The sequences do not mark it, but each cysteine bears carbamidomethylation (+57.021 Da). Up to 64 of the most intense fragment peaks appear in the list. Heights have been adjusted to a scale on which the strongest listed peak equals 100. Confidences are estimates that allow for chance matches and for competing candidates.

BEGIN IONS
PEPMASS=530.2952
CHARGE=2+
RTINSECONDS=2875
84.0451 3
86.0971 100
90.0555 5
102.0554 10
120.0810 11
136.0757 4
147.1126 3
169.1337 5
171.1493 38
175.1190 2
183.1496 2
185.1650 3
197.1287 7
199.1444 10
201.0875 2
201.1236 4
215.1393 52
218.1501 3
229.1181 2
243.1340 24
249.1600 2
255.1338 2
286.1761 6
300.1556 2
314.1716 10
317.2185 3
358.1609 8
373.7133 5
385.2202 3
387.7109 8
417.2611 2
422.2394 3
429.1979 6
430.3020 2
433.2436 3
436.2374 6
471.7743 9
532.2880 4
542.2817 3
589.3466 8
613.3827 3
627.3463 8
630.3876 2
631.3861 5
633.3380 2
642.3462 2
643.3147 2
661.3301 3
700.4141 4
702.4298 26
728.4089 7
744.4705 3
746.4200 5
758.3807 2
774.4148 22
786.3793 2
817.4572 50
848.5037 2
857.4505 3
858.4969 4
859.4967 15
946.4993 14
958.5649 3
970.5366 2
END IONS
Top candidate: LEDIRFPVA
How sure: 99%
Also possible: n/a
PTMs: none
Calculated monoisotopic mass: 1058.5760 Da
Backbone bonds with an ion: 8 of 8
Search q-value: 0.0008
Peptide ends: one end was not made by the enzyme
Fragment assignments: 86.0971 imm. L/I | 215.1393 a2 | 817.4572 y7 | 702.4298 y6 | 243.1340 b2 | 774.4148 b6 | 946.4993 y8 | 120.0810 imm. F | 102.0554 imm. E | 627.3463 b5 | 387.7109 b6++ | 358.1609 b3 | 589.3466 y5 | 197.1287 PV internal | 286.1761 y3 | 436.2374 b7++ | 90.0555 y1 | 746.4200 a6 | 169.1337 PV-CO internal | 201.1236 DI-CO internal | 532.2880 DIRF internal | 385.2202 DIR internal | 84.0451 imm. E-H2O | 433.2436 y4 | 229.1181 DI internal | 970.5366 b8 | 417.2611 IRF internal

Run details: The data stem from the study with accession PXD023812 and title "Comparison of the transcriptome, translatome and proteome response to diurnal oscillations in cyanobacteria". Organism(s): Synechocystis sp. PCC 6803 substr. GT-I. Conditions of this sample: strain: PCC 6803 substrain GT-I; material: cells; medium: BG-11; setting: turbidostat photobioreactor, artificial day-night light regime, 7% CO2. Peptides were generated by digestion with trypsin. The peptide ions were fragmented by HCD; the mass spectrometer was Q Exactive HF.